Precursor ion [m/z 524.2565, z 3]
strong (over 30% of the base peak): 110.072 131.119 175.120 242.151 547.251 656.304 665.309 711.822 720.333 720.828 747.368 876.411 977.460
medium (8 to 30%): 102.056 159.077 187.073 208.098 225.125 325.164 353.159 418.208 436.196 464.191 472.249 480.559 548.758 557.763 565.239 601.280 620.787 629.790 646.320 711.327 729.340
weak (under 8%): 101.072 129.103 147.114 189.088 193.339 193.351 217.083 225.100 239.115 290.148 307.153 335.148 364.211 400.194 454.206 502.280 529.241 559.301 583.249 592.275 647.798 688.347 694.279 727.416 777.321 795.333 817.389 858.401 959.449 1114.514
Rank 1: IQAGSHTETVEQDR (prob. 0.99)
Molecular formula: C63H103N21O26; Precursor error: +6.0 ppm; Matched intensity: 70%; Cleavages seen: 13 of 13; Observed mass: 1569.748 Da; Order taken from the database: none
Annotation: y1 +R = 175.120, y2 +D = 290.148, y3 +Q = 418.208, y4 +E = 547.251, y5 +V = 646.320, y6 +T = 747.368, y7 +E = 876.411, y8 +T = 977.460, y9 +H = 1114.514, y9++ = 557.763, y10++ +S = 601.280, y11++ +G = 629.790, y12++ +A = 665.309, y13++ +Q = 729.340, b2 +IQ = 242.151, y3-H2O = 400.194, y4-H2O = 529.241, y7-H2O = 858.401, y8-H2O = 959.449, y9-H2O++ = 548.758, y10-H2O++ = 592.275, y11-H2O++ = 620.787, y12-H2O++ = 656.304, y13-H2O++ = 720.333, y13-NH3++ = 720.828, b2-NH3 = 225.125, internal-SH = 225.100, internal-HT = 239.115, internal-AGSH = 353.159, imm(Q) = 101.072, imm(E) = 102.056, imm(H) = 110.072

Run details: The sample was taken from Homo sapiens. Recorded for this sample: material: saliva; clinical group: healthy; fraction: 3. The data were collected using HCD fragmentation.